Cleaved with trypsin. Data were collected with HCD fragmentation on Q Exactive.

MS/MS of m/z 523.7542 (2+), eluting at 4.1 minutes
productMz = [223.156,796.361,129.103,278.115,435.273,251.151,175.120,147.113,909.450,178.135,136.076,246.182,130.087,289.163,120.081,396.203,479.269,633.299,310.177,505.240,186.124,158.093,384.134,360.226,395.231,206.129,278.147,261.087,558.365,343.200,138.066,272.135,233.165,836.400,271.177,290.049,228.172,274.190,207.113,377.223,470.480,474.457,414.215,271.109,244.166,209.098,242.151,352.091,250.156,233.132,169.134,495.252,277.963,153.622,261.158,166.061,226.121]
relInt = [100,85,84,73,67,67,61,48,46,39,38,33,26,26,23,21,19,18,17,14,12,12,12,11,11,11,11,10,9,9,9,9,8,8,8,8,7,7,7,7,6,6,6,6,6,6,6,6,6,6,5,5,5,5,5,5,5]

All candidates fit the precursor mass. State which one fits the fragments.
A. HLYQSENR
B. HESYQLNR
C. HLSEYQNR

Pick A, HLYQSENR. Matching the b and y ions to the spectrum gives 8 for A, 3 for B and 5 for C.

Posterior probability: 99%
Fragment matches:
m/z 136.076: immonium Y
m/z 158.093: y1-NH3
m/z 175.120: y1
m/z 223.156: a2
m/z 251.151: b2
m/z 272.135: y2-NH3
m/z 289.163: y2
m/z 396.203: b3-H2O
m/z 414.215: b3
m/z 505.240: y4
m/z 633.299: y5
m/z 796.361: y6
m/z 909.450: y7